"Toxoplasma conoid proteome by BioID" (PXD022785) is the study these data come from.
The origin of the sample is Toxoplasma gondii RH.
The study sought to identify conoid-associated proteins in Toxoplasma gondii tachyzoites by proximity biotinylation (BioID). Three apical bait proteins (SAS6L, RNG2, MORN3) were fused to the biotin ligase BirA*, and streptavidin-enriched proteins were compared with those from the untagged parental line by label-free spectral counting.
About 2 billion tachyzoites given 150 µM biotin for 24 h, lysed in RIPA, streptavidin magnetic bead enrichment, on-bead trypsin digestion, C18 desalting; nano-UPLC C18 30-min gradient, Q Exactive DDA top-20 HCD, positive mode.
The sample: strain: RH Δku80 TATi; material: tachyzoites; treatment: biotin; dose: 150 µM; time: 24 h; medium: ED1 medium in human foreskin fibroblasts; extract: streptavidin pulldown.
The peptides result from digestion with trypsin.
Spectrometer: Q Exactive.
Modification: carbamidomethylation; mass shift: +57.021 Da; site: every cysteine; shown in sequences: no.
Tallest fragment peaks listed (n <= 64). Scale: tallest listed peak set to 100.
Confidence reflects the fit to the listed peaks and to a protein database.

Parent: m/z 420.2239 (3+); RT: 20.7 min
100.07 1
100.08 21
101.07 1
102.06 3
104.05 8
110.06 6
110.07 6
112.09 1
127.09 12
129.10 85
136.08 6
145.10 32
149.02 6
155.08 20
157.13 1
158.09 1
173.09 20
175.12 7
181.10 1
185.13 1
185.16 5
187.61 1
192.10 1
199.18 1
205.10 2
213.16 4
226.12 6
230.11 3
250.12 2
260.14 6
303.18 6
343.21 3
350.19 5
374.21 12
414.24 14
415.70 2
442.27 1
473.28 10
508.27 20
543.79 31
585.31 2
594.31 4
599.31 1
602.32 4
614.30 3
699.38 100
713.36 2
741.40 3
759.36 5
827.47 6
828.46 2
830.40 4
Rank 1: ATAGMKPEVAGAR
Match confidence: near certain
Elemental formula: C52H91N17O17S
Intensity explained: 63%
Bond coverage: 10 of 12
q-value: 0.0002
Order not fixed by the main ion series: G4-M5, G11-A12
Peak identities: y(7) (699.38), a(2) (145.10), y(11)++ (543.79), b(2) (173.09), b(2)-H2O (155.08), y(10)++ (508.27), y(8)++ (414.24), y(4) (374.21), y(5) (473.28), imm. M (104.05), y(1) (175.12), y(3) (303.18), b(3)-H2O (226.12), internal MK (260.14), y(8) (827.47), y(7)++ (350.19), y(12)++ (594.31), y(6) (602.32), internal TAG (230.11), imm. E (102.06), y(1)-NH3 (158.09), y(4)++ (187.61), imm. R-NH3 (112.09)